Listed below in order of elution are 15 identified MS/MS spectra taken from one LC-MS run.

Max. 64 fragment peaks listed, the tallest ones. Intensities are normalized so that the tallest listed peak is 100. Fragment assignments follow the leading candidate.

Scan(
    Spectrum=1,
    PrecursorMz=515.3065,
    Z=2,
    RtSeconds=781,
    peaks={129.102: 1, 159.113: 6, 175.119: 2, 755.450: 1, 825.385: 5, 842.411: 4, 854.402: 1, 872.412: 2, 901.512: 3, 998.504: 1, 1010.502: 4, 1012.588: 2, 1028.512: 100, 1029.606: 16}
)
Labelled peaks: 129.102 is y1-H2O, 755.450 is b7, 901.512 is y8, 1029.606 is parent
Top hit: KSQQALVQK
Match confidence: 0.90
PTMs: none | Precursor mass error: +0.6 ppm | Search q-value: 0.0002 | Source protein: ATP synthase peripheral stalk subunit b, mitochondrial (ATP5PB, P24539)

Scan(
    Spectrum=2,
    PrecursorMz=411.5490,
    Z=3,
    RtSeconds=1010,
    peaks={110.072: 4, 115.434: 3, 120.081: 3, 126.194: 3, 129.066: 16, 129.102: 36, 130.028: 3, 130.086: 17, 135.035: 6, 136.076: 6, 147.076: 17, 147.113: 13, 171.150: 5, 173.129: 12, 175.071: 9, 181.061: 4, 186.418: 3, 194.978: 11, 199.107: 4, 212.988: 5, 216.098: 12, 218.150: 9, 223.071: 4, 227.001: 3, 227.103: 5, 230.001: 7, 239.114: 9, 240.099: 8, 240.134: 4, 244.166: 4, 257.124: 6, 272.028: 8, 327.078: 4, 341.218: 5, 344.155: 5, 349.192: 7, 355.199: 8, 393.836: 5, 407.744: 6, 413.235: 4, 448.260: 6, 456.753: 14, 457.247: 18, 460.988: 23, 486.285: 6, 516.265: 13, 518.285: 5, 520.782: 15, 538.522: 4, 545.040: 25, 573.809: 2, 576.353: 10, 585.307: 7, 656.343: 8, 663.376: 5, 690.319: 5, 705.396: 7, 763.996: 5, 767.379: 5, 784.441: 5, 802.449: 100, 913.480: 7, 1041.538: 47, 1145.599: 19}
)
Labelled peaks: 129.102 is y1-H2O, 130.086 is y1-NH3, 147.076 is a2, 147.113 is y1, 175.071 is b2, 199.107 is int(PE-CO), 216.098 is int(SQ), 218.150 is y2, 227.103 is int(PE), 257.124 is int(QQ), 344.155 is int(SQQ), 349.192 is y3, 355.199 is int(PEK), 448.260 is y4, 456.753 is y8-H2O++, 457.247 is y8-NH3++, 520.782 is y9-H2O++, 576.353 is y5, 585.307 is int(PEKVM), 656.343 is int(PEKVMA), 705.396 is y6, 784.441 is y7-H2O, 802.449 is y7, 913.480 is y8-NH3, 1041.538 is y9-NH3, 1145.599 is y10
Top hit: SSQQPEKVMAK
Match confidence: 0.99
PTMs: none | Precursor mass error: +1.7 ppm | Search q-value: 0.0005 | Source protein: NGFI-A-binding protein 1 (NAB1, Q13506)

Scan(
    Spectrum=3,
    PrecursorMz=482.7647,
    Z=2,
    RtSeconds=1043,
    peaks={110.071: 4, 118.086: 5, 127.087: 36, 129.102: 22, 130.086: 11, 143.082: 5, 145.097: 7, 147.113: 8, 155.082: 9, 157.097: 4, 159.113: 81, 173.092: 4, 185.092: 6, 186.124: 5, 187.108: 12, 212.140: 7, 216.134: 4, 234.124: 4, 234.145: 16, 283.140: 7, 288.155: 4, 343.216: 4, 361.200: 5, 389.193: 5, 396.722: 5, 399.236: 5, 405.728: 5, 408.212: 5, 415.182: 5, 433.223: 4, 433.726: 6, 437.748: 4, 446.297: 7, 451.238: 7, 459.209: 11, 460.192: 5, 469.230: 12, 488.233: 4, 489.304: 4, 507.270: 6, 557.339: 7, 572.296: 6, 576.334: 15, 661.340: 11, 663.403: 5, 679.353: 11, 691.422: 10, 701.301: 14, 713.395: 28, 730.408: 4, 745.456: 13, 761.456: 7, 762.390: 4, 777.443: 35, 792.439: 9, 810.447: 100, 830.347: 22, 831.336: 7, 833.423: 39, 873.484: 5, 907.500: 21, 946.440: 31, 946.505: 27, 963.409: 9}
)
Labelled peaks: 110.071 is H immonium, 127.087 is a2, 155.082 is b2, 234.124 is b3-H2O, 361.200 is a4, 389.193 is b4, 396.722 is y8-H2O++, 405.728 is y8++, 408.212 is b9-H2O++, 489.304 is y5, 507.270 is int(PHSGK), 576.334 is y6, 661.340 is b7, 713.395 is y7, 762.390 is b8, 792.439 is y8-H2O, 810.447 is y8, 833.423 is b9, 907.500 is y9
Top hit: GPPHSGKTAL
Match confidence: 0.99
PTMs: none | Precursor mass error: +1.1 ppm | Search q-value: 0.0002 | Source protein: Vesicle-fusing ATPase (NSF, P46459)

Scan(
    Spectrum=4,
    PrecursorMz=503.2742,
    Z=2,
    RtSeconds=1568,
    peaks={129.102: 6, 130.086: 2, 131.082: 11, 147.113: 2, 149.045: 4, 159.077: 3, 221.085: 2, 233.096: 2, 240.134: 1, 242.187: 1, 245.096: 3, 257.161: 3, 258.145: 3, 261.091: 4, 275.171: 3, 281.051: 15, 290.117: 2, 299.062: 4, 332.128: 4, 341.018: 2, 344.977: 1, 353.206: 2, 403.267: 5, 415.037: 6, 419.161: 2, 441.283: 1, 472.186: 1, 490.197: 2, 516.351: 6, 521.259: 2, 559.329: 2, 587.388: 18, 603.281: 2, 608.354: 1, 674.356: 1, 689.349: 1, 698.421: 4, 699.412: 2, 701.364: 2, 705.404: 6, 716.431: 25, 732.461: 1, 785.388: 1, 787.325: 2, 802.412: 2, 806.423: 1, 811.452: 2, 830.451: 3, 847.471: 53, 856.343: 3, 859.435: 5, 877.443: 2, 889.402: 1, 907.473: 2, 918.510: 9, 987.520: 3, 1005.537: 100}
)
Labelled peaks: 129.102 is y1-H2O, 130.086 is y1-NH3, 131.082 is a2, 147.113 is y1, 159.077 is b2, 233.096 is int(ME-CO), 242.187 is int(LK), 257.161 is y2-H2O, 258.145 is y2-NH3, 261.091 is int(ME), 275.171 is y2, 290.117 is b3, 332.128 is int(AME), 403.267 is y3, 419.161 is b4, 441.283 is int(ALKQ), 472.186 is b5-H2O, 490.197 is b5, 516.351 is y4, 587.388 is y5, 603.281 is b6, 698.421 is y6-H2O, 716.431 is y6, 830.451 is y7-NH3, 847.471 is y7, 859.435 is b8, 918.510 is y8, 1005.537 is parent
Top hit: SAMEALKQK
Match confidence: 0.99
PTMs: none | Precursor mass error: +1.4 ppm | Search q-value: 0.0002 | Source protein: GDNF family receptor alpha-1 (GFRA1, P56159)

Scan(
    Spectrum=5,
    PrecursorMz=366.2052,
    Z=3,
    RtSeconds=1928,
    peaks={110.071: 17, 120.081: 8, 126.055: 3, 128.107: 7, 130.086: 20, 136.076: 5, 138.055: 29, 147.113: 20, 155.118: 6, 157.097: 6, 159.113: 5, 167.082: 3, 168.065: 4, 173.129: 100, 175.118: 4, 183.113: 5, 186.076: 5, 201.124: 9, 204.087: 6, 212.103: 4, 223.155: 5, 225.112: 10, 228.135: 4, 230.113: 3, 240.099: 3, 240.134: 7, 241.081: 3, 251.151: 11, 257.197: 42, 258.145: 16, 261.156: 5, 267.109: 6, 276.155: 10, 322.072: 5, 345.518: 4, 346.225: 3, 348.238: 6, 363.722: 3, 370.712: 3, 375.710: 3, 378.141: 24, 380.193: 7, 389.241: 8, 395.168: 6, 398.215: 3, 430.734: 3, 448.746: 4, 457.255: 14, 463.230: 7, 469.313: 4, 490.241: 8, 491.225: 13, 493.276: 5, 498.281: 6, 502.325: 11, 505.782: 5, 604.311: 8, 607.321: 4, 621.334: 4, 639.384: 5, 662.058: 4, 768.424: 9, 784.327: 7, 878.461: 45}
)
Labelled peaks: 110.071 is H immonium, 130.086 is y1-NH3, 147.113 is y1, 173.129 is a2, 183.113 is b2-H2O, 201.124 is b2, 223.155 is int(HL-CO), 228.135 is int(VQ), 251.151 is int(HL), 258.145 is y2-H2O, 267.109 is int(EH), 276.155 is y2, 375.710 is y6-H2O++, 380.193 is int(EHL), 389.241 is y3, 395.168 is int(QEH), 448.746 is y7++, 493.276 is int(EHLI), 498.281 is y8++, 502.325 is y4, 639.384 is y5, 768.424 is y6
Top hit: TVQEHLIEK
Match confidence: 0.99
PTMs: none | Precursor mass error: +1.2 ppm | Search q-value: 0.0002 | Source protein: Exportin-1 (XPO1, O14980)

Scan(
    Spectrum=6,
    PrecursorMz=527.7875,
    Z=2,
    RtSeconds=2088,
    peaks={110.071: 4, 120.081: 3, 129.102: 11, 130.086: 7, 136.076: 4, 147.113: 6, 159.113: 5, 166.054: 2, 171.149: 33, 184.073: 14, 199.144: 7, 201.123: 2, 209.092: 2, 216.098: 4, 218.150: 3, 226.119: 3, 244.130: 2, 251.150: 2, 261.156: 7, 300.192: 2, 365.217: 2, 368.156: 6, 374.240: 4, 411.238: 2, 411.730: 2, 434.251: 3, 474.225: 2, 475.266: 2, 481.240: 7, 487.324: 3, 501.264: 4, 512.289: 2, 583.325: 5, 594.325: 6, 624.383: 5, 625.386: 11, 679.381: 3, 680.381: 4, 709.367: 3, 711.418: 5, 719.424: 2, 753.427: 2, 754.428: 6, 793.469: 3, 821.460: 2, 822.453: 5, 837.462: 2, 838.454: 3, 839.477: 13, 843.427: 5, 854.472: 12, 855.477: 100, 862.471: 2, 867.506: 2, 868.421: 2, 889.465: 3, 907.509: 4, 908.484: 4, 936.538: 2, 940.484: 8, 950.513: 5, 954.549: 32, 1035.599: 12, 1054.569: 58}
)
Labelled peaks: 120.081 is F immonium, 129.102 is y1-H2O, 130.086 is y1-NH3, 147.113 is y1, 201.123 is y2-NH3, 216.098 is b2, 218.150 is y2, 365.217 is y3, 411.730 is y7-NH3++, 512.289 is y4, 583.325 is y5, 711.418 is y6, 822.453 is y7-NH3, 839.477 is y7, 950.513 is y8-NH3, 1054.569 is parent
Top hit: SQQKAFFAK
Match confidence: 0.90
PTMs: none | Precursor mass error: -0.3 ppm | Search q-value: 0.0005 | Source protein: T-complex protein 1 subunit eta (CCT7, Q99832)
Looks chimeric with: VVTEHLINK, charge 2, m/z 526.81; its peaks: 199.144 is b2, 261.156 is y2, 300.192 is b3, 374.240 is y3, 487.324 is y4, 624.383 is y5, 679.381 is b6, 753.427 is y6, 854.472 is y7

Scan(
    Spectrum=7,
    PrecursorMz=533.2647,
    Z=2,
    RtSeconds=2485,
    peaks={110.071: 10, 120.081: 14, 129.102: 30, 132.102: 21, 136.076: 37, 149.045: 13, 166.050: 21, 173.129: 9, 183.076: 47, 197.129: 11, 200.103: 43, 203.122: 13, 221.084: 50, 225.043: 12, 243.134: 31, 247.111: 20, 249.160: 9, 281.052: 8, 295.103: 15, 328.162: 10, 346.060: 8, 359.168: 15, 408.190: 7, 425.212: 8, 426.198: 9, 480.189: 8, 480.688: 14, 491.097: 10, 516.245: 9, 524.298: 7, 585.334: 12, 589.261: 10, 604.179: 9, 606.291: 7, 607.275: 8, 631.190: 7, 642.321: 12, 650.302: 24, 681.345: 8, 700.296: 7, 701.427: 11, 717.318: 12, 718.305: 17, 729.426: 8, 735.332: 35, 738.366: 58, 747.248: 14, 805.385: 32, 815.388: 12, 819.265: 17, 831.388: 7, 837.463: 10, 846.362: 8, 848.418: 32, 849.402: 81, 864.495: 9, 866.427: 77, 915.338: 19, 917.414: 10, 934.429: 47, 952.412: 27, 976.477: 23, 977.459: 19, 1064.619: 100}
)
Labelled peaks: 132.102 is y1, 136.076 is Y immonium, 183.076 is b2-NH3, 200.103 is b2, 243.134 is y2-H2O, 328.162 is b3, 642.321 is b6, 681.345 is y5, 738.366 is y6, 805.385 is b7, 848.418 is y7-H2O, 849.402 is y7-NH3, 866.427 is y7, 934.429 is b8, 976.477 is y8-H2O, 977.459 is y8-NH3
Top hit: AQQGKEYEL
Match confidence: 0.99
PTMs: none | Precursor mass error: +0.9 ppm | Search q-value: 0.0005 | Source protein: GH3 domain-containing protein (GHDC, Q8N2G8)

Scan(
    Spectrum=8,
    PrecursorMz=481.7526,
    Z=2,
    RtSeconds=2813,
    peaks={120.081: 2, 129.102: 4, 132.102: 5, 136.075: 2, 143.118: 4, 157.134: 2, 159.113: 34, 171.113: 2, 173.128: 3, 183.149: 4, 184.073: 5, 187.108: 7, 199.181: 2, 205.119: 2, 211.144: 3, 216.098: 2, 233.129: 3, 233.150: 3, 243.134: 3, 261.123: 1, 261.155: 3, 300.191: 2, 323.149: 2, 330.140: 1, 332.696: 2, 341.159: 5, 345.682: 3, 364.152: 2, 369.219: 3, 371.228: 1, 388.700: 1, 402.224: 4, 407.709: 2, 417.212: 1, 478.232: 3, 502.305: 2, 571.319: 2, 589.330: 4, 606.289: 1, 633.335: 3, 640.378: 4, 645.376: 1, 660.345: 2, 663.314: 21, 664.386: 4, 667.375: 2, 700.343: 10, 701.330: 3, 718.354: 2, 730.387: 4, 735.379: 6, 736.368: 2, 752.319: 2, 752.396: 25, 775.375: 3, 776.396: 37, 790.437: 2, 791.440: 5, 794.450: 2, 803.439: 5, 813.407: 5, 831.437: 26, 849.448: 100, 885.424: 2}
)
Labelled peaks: 129.102 is y1-H2O, 159.113 is a2, 187.108 is b2, 300.191 is b3, 323.149 is y6-H2O++, 388.700 is y7++, 478.232 is y4, 606.289 is y5, 663.314 is y6, 776.396 is y7
Top hit: SVLGQAMEK
Match confidence: 0.99
PTMs: none | Precursor mass error: +0.4 ppm | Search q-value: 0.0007 | Source protein: Lanosterol 14-alpha demethylase (CYP51A1, Q16850)

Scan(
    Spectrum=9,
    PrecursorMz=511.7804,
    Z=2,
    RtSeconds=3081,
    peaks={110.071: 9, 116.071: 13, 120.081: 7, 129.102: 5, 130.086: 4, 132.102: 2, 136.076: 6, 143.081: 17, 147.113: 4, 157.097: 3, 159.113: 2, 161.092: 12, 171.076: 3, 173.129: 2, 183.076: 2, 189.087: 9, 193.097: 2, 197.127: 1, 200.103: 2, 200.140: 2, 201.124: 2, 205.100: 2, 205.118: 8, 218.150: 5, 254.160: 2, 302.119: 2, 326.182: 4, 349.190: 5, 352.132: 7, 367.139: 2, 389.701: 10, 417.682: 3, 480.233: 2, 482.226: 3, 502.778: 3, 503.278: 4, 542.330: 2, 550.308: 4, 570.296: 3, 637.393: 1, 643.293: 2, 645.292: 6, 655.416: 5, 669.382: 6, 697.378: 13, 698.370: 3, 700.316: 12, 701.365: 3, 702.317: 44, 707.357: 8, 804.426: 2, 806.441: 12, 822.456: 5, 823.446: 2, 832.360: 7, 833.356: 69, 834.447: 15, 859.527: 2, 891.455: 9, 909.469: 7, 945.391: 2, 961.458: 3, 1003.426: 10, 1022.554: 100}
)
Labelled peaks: 110.071 is H immonium, 120.081 is F immonium, 132.102 is y1, 254.160 is b2, 326.182 is y3, 349.190 is b6++, 502.778 is parent-H2O++, 550.308 is b5, 669.382 is a6, 697.378 is b6, 698.370 is y6, 806.441 is a7, 834.447 is b7, 891.455 is b8, 1022.554 is parent
Top hit: RPAPQFHGL
Match confidence: 0.90
PTMs: none | Precursor mass error: +0.5 ppm | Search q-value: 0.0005 | Source protein: Apical junction component 1 homolog (AJM1, C9J069)

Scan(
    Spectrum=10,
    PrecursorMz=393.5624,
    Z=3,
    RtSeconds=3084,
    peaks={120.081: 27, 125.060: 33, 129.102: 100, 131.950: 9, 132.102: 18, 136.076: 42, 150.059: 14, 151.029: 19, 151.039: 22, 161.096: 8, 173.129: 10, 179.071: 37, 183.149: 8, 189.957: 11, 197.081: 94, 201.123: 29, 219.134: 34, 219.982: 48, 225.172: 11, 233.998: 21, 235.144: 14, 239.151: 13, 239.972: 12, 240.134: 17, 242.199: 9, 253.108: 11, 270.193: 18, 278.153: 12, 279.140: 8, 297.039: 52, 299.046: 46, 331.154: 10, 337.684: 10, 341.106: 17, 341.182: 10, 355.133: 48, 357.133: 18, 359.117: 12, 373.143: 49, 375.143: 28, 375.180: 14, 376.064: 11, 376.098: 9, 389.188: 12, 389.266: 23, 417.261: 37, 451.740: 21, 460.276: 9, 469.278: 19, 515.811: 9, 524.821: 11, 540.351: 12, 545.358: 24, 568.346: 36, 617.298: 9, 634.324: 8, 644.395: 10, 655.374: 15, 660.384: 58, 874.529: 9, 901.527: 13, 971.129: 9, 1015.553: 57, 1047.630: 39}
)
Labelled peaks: 120.081 is F immonium, 150.059 is y1, 242.199 is a2, 270.193 is b2, 278.153 is y2, 389.188 is y3-NH3, 389.266 is a3, 417.261 is b3, 545.358 is b4, 617.298 is y5-NH3, 634.324 is y5, 660.384 is b5, 901.527 is b7
Top hit: RIFKDLQKM
Match confidence: 0.99
PTMs: none | Precursor mass error: +1.0 ppm | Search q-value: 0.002 | Source protein: cGMP-dependent 3',5'-cyclic phosphodiesterase (PDE2A, O00408)

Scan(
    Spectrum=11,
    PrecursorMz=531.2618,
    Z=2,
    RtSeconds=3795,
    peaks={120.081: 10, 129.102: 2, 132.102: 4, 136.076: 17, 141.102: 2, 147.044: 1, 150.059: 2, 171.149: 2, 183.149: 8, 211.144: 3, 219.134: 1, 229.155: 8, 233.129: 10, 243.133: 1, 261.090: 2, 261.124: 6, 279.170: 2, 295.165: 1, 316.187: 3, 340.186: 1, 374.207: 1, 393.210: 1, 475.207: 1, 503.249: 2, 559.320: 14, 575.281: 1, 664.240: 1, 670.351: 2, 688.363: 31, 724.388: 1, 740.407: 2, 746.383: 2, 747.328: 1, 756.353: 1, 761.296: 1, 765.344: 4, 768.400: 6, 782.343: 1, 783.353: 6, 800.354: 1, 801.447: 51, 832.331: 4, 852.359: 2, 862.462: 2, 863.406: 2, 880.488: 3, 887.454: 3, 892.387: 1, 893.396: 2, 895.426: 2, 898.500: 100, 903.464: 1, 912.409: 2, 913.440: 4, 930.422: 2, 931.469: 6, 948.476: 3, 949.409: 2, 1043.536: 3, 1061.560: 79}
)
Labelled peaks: 120.081 is F immonium, 132.102 is y1, 136.076 is Y immonium, 279.170 is y2, 724.388 is y6, 765.344 is b7-H2O, 783.353 is b7, 887.454 is y7, 912.409 is b8-H2O, 930.422 is b8
Top hit: SSYKESTFL
Match confidence: 0.90
PTMs: none | Precursor mass error: +1.3 ppm | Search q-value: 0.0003 | Source protein: E3 ubiquitin-protein ligase listerin (LTN1, O94822)

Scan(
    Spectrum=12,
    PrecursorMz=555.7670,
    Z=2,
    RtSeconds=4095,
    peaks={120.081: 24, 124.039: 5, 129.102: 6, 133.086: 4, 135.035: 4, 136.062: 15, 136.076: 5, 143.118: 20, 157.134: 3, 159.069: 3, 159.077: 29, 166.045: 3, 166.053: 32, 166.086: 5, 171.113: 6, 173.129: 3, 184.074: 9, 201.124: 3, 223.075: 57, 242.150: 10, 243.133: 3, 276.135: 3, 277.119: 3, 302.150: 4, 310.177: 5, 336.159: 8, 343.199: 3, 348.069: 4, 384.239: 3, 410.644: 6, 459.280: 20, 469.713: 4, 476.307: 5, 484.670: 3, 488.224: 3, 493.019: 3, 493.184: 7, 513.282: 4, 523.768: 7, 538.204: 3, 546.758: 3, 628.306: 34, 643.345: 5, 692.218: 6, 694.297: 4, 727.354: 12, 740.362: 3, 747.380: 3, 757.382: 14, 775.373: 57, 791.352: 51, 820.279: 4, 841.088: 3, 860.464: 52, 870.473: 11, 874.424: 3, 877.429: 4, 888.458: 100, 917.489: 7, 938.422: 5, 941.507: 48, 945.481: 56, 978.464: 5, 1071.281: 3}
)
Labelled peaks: 120.081 is F immonium, 143.118 is int(LG-CO), 159.077 is y2-CH4SO, 166.053 is y1, 171.113 is int(LG), 223.075 is y2, 336.159 is y3, 384.239 is b3, 513.282 is b4, 523.768 is parent-CH4SO++, 546.758 is parent-H2O++, 628.306 is b5, 747.380 is a6, 775.373 is b6, 860.464 is a7, 888.458 is b7, 917.489 is a8, 945.481 is b8
Top hit: RLNEDFLGM[Oxidation]
Match confidence: 0.99
PTMs: oxidation on M9 | Precursor mass error: +1.7 ppm | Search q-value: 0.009 | Source protein: Fin bud initiation factor homolog (FIBIN, Q8TAL6)

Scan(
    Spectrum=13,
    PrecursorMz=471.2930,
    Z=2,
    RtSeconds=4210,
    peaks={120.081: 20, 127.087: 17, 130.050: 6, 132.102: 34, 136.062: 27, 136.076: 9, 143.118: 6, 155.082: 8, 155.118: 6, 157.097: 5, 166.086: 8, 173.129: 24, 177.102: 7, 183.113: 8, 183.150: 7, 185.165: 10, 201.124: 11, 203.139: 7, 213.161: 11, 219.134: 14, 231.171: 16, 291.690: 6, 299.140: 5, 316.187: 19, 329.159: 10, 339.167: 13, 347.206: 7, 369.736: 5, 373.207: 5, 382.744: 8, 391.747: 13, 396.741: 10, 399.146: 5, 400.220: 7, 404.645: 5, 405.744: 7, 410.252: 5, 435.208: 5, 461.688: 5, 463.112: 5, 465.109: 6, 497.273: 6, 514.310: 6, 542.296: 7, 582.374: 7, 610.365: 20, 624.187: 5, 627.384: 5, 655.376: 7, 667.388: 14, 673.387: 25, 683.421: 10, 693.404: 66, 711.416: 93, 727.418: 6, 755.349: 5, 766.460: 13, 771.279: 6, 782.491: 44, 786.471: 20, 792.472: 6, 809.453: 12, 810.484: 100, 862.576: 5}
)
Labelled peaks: 127.087 is a2, 132.102 is y1, 155.082 is b2, 173.129 is int(SL-CO), 183.113 is int(SL-H2O), 201.124 is int(SL), 213.161 is y2-H2O, 231.171 is y2, 347.206 is b7-H2O++, 396.741 is b8-H2O++, 405.744 is b8++, 410.252 is b4, 582.374 is a6, 610.365 is b6, 683.421 is a7, 693.404 is b7-H2O, 711.416 is b7, 782.491 is a8, 792.472 is b8-H2O, 810.484 is b8
Top hit: GPVRSLTVL
Match confidence: 0.99
PTMs: none | Precursor mass error: +0.9 ppm | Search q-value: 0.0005 | Source protein: Obscurin (OBSCN, Q5VST9)

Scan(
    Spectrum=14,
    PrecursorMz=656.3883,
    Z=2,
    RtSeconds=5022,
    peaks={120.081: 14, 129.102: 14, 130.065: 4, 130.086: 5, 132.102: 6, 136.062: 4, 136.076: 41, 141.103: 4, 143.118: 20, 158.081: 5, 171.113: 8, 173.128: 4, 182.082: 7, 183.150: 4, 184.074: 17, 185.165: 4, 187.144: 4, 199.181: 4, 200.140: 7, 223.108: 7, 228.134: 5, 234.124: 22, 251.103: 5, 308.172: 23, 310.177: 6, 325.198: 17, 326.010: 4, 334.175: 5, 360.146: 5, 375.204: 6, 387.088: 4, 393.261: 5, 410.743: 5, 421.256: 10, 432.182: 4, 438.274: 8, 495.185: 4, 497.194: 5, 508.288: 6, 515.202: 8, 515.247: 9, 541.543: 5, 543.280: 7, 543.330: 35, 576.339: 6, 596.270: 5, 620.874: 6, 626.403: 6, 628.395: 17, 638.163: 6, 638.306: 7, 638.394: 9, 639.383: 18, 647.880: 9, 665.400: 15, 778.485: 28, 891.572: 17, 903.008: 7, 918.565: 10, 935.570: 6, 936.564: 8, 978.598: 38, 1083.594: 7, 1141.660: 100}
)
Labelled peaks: 129.102 is y1-H2O, 130.086 is y1-NH3, 136.076 is Y immonium, 143.118 is a2, 171.113 is b2, 200.140 is int(LN-CO), 223.108 is int(YS-CO), 228.134 is int(LN), 251.103 is int(YS), 310.177 is y2, 334.175 is b3, 438.274 is y3, 620.874 is y10++, 647.880 is parent-NH3++, 665.400 is y5, 778.485 is y6, 891.572 is y7, 978.598 is y8, 1141.660 is y9
Top hit: AVYSLLNIKYK
Match confidence: 0.99
PTMs: none | Precursor mass error: +1.7 ppm | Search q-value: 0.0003 | Source protein: Lipid scramblase CLPTM1L (CLPTM1L, Q96KA5)

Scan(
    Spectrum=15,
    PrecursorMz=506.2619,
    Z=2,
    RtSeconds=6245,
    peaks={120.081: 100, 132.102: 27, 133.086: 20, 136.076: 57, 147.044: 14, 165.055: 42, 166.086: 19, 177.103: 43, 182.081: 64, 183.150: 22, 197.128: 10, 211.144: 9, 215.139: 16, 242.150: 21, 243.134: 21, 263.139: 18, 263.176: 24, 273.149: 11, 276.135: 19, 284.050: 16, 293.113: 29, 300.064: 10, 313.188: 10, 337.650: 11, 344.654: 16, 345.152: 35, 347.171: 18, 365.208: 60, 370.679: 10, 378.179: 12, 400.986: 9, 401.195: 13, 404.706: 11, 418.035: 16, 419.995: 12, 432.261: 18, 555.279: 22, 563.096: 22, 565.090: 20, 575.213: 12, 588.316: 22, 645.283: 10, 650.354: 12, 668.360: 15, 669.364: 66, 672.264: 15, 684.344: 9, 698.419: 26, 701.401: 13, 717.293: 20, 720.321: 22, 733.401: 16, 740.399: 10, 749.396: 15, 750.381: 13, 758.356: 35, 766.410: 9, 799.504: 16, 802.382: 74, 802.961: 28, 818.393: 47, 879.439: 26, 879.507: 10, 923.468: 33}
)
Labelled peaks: 120.081 is F immonium, 136.076 is Y immonium, 177.103 is a2, 182.081 is y1, 276.135 is b3, 293.113 is y2-H2O, 313.188 is int(ALQ), 347.171 is b4, 588.316 is b6, 701.401 is b7
Top hit: GFAALQLEY
Match confidence: 0.99
PTMs: none | Precursor mass error: +1.9 ppm | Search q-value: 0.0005 | Source protein: Obg-like ATPase 1 (OLA1, Q9NTK5)

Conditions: Derived from Homo sapiens. Conditions of this sample: material: primary tumor tissue (colon); clinical group: gastrointestinal stromal tumor; extract: HLA class I peptides (W6/32 immunoprecipitation). A protease was not used on the sample before the peptides were measured. MS instrument: Orbitrap Ascend.